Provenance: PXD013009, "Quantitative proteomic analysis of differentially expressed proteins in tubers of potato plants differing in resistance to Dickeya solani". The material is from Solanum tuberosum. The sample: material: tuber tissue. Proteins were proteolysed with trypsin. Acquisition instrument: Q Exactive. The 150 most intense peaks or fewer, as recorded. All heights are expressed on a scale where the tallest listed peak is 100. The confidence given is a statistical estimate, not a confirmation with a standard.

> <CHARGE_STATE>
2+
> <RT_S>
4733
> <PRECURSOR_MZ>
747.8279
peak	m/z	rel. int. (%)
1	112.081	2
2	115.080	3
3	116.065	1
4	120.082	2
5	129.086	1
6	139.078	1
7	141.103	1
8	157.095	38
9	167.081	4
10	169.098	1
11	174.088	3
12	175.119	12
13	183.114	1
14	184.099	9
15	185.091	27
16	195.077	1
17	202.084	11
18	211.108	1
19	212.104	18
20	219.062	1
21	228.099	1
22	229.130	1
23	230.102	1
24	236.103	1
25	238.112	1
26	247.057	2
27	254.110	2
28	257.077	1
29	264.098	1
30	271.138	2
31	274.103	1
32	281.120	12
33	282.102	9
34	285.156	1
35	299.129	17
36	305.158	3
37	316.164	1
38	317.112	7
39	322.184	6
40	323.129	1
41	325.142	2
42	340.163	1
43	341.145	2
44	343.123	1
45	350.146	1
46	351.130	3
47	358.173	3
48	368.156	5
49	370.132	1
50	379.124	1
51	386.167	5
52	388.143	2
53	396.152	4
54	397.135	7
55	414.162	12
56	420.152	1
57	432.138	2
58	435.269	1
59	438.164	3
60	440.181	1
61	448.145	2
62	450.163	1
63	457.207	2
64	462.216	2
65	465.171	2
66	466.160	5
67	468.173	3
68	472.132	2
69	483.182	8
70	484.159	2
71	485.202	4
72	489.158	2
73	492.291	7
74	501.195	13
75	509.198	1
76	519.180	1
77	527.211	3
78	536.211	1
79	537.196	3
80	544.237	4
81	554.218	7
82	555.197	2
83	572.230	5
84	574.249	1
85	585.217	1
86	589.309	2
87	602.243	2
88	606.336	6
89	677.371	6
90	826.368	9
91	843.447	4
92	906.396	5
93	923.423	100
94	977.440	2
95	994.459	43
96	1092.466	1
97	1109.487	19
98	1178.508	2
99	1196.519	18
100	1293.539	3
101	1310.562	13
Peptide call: SPNSDAPC[Methylthio]ANGIFR (99%)
Modifications: methylthio (MMTS) blocking on C8 | Theoretical neutral mass: 1493.6391 Da | Error: +1.4 ppm | Measured neutral mass: 1493.641 Da
Annotated peaks:
ion	m/z
y1+	175.119
y2+	322.184
y3+	435.269
y4+	492.291
y5+	606.336
y6+	677.371
y7+	826.368
y8+	923.423
y8++	462.216
y9+	994.459
y10+	1109.487
y11+	1196.519
y12+	1310.562
b2+	185.091
b4+	386.167
b5+	501.195
b6+	572.230
y2-NH3+	305.158
y5-NH3+	589.309
y8-NH3+	906.396
y9-NH3+	977.440
y10-NH3+	1092.466
y11-H2O+	1178.508
y12-NH3+	1293.539
b2-H2O+	167.081
b4-H2O+	368.156
b5-H2O+	483.182
b6-H2O+	554.218
a2+	157.095
a3+	271.138
a4+	358.173
a6+	544.237
int(AP-CO)	141.103
int(AP)	169.098
int(PN)	212.104
int(PC[Methylthio]-CO)	219.062
int(PC[Methylthio])	247.057
int(SDA)	274.103
int(NGI)	285.156
int(NSD)	317.112
int(NSDA)	388.143
int(PNSD)	414.162
int(PC[Methylthio]AN)	432.138
int(PNSDA)	485.202
int(PC[Methylthio]ANG)	489.158
int(PC[Methylthio]ANGI)	602.243
imm(F)	120.082